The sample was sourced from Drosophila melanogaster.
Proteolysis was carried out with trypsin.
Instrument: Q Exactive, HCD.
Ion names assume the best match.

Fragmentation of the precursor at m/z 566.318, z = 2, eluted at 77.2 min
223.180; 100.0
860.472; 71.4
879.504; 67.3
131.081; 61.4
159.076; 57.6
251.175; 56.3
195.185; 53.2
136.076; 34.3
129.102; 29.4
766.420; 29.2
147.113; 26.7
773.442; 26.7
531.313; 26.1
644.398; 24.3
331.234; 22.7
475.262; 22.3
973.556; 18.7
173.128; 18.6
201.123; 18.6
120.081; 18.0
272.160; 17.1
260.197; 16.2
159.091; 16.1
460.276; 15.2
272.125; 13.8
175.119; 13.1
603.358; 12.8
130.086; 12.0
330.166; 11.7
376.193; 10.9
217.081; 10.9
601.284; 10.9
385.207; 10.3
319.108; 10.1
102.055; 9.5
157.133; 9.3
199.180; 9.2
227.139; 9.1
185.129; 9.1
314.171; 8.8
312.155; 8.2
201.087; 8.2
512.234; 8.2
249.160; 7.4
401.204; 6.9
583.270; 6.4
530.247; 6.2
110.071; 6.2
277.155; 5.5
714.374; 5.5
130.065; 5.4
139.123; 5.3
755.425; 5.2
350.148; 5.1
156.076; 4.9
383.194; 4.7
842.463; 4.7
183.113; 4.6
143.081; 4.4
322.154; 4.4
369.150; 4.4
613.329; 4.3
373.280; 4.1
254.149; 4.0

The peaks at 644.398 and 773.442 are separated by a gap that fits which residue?
The distance between the peaks is 129.044, which fits the residue mass of glutamate (E), 129.043.

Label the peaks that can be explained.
[(147.113, "y1+ +K"), (260.197, "y2+ +L"), (331.234, "y3+ +A"), (460.276, "y4+ +E"), (531.313, "y5+ +A"), (644.398, "y6+ +L"), (773.442, "y7+ +E"), (860.472, "y8+ +S"), (973.556, "y9+ +L"), (159.076, "b2+ +SA"), (272.160, "b3+ +L"), (129.102, "y1-H2O+"), (130.086, "y1-NH3+"), (755.425, "y7-H2O+"), (842.463, "y8-H2O+"), (254.149, "b3-H2O+"), (131.081, "a2+"), (272.125, "internal AEA"), (312.155, "internal LSE-H2O"), (314.171, "internal ELA"), (330.166, "internal LSE"), (385.207, "internal LAEA"), (401.204, "internal ALSE"), (102.055, "imm E")]

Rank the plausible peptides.
SALSELAEALK
Conf.: high

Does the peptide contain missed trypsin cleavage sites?
No.

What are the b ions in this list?
b2 and b3.